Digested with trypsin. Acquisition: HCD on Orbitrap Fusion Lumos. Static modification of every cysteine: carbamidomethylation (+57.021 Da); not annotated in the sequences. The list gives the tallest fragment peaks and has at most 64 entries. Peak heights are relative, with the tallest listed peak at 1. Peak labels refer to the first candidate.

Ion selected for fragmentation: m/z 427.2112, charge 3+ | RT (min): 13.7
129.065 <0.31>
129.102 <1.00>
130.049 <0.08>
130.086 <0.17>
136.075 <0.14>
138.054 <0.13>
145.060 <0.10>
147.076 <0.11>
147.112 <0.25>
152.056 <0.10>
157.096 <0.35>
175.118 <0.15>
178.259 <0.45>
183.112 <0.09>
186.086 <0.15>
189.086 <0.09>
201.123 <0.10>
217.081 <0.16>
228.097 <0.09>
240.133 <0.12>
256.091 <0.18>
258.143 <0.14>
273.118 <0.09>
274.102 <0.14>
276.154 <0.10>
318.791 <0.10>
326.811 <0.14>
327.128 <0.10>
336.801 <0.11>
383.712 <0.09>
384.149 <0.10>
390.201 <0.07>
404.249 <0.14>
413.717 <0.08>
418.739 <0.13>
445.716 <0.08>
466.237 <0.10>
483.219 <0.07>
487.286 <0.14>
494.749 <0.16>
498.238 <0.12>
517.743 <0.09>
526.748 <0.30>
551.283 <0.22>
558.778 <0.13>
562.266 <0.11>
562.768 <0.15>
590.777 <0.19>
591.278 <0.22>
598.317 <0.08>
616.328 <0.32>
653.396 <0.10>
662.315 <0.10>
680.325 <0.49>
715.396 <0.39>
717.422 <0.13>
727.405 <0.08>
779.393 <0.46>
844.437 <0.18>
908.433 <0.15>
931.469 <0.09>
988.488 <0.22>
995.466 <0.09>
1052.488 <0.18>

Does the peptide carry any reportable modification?
Yes, specifically oxidation on M9.

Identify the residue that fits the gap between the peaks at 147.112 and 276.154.
The spacing comes out at 129.042. That corresponds to glutamate (E), residue mass 129.043.

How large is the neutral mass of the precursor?
In daltons, 1278.612, from (m/z − 1.00728) × 3.

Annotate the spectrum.
a2 = 129.102, y5 = 680.325, y6 = 779.393, y6-CH4SO = 715.396, b2 = 157.096, y5-CH4SO = 616.328, int(GA) = 129.065, y9²⁺ = 526.748, y1 = 147.112, y4 = 551.283, y11²⁺ 13C = 591.278, y9-CH4SO = 988.488, y11²⁺ = 590.777, y7-CH4SO = 844.437, y9 = 1052.488, int(GSE-H2O) = 256.091, y1-NH3 = 130.086, int(SE) = 217.081, y9-CH4SO²⁺ = 494.749, y7 = 908.433, int(GAG) = 186.086, y4-CH4SO = 487.286, y2-H2O = 258.143, y3 = 404.249, int(GSE) = 274.102, y11-CH4SO²⁺ = 558.778, y8²⁺ = 498.238, y10²⁺ = 562.266, y8-CH4SO²⁺ = 466.237, int(GS) = 145.060, y2 = 276.154, y5-H2O = 662.315, int(SE-CO) = 189.086, y9-H2O²⁺ = 517.743, int(GAGS) = 273.118, y8 = 995.466, y8-CH4SO = 931.469, y7-H2O²⁺ = 445.716, y6²⁺ = 390.201, b6-H2O = 483.219

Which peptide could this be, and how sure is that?
VGAGSEVEM[Oxidation]KEK
Confidence: 99%

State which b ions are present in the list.
b2.

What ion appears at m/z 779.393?
mz=779.393; ion=y6; description=the last 6 residues (VEMKEK), charge 1+

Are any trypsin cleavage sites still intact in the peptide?
1, on the C-terminal side of K10.